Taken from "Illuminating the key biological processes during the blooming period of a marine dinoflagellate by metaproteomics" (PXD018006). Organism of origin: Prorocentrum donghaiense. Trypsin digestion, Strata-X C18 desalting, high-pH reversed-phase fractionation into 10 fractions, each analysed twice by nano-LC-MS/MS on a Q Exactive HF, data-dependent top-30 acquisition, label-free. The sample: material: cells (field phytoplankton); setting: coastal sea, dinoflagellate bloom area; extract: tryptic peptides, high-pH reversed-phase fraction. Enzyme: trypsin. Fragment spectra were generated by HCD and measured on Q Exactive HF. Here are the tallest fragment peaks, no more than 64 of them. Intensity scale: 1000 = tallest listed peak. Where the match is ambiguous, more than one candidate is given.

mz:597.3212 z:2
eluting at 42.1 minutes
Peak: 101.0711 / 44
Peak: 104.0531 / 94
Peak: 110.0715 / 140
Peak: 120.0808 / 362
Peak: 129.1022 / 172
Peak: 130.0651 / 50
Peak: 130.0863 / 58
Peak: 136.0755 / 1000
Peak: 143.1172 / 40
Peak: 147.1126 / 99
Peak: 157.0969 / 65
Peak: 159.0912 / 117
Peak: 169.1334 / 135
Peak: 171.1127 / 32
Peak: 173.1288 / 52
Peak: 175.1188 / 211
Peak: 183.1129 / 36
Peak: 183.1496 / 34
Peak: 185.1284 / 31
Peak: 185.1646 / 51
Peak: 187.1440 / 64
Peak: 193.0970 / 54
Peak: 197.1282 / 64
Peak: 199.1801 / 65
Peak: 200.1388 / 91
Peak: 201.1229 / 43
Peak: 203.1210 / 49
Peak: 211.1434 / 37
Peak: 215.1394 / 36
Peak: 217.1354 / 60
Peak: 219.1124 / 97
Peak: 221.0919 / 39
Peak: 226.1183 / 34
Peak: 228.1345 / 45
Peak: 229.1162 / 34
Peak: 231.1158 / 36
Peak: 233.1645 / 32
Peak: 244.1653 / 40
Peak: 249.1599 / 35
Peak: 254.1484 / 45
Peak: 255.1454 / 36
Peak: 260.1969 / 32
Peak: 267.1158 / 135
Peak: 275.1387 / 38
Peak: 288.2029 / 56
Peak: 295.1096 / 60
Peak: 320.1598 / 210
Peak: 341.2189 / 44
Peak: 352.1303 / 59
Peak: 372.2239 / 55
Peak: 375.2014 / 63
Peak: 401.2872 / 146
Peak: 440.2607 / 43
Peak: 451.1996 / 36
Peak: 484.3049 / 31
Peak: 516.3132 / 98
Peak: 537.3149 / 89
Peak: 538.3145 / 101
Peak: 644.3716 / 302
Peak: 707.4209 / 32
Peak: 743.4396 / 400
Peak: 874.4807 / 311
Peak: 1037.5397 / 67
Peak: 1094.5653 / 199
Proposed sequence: VGYMVQDLLR
How sure: 0.99
Mods: none
Formula: C53H88N14O15S
Theoretical neutral mass: 1192.6274 Da
Mass error: +0.3 ppm
Intensity explained: 64%
Backbone bonds with an ion: 9 of 9
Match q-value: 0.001
Source protein: VWFA domain-containing protein (PCOR1329_LOCUS55424, A0ABN9VAB8)
Order not fixed by the main ion series: none
Interpreted peaks:
101.07: Q immonium
104.05: M immonium
129.10: a2
136.08: Y immonium
157.10: b2
175.12: y1
193.10: internal-GY-CO
200.14: internal-VQ-CO
201.12: internal-DL-CO
203.12: internal-MV-CO
221.09: internal-GY
228.13: internal-VQ
229.12: internal-DL
231.12: internal-MV
267.12: internal-YM-CO
288.20: y2
295.11: internal-YM
320.16: b3
352.13: internal-GYM
372.22: y6++
401.29: y3
451.20: b4
516.31: y4
644.37: y5
743.44: y6
874.48: y7
1037.54: y8
1094.57: y9